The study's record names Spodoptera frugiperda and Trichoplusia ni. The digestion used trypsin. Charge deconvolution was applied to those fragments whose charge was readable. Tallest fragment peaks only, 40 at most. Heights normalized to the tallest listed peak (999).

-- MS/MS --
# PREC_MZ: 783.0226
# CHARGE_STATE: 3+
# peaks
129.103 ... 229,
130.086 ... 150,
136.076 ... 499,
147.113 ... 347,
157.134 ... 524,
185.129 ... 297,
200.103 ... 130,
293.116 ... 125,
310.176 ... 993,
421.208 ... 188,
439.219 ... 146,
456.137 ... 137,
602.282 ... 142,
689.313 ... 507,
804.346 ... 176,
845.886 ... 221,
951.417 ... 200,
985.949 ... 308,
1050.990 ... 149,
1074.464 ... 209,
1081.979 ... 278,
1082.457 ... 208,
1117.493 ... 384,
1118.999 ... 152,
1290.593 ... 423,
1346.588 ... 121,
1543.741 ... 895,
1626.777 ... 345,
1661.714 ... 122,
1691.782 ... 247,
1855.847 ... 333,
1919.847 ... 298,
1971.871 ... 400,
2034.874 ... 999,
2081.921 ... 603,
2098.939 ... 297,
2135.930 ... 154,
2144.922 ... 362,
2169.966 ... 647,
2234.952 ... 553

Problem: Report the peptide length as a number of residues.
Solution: 19 residues in total.

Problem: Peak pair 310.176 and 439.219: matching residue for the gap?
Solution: The match is glutamate (E): gap 129.043, residue mass 129.043.

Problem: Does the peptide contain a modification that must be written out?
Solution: Yes. Mods: oxidation on M7.

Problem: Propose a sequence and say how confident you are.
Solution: IAQDNDM(+15.99)PRPEIFDSYEYK
Probability correct: 0.99

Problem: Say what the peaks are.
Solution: 129.103 [y1-H2O], 130.086 [y1-NH3], 136.076 [imm(Y)], 147.113 [y1], 157.134 [a2], 185.129 [b2], 200.103 [internal-AQ], 293.116 [internal-YE], 310.176 [y2], 421.208 [y3-H2O], 439.219 [y3], 602.282 [y4], 689.313 [y5], 804.346 [y6], 845.886 [y13^2], 951.417 [y7], 1081.979 [y17^2], 1117.493 [y18^2], 1290.593 [y10], 1543.741 [b13], 1626.777 [y13-CH4SO], 1855.847 [y15-CH4SO], 1919.847 [y15], 2034.874 [y16], 2098.939 [y17-CH4SO], 2144.922 [y17-H2O], 2169.966 [y18-CH4SO]

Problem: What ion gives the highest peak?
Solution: Peak m/z 2034.874 -> y16: the last 16 residues (DNDMPRPEIFDSYEYK), charge 1+.

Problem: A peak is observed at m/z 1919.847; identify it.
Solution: The peak at m/z 1919.847 is the ion y15, which here means the last 15 residues (NDMPRPEIFDSYEYK), charge 1+.

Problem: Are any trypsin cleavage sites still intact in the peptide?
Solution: Missed sites: 0.

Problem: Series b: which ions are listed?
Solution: b2 and b13.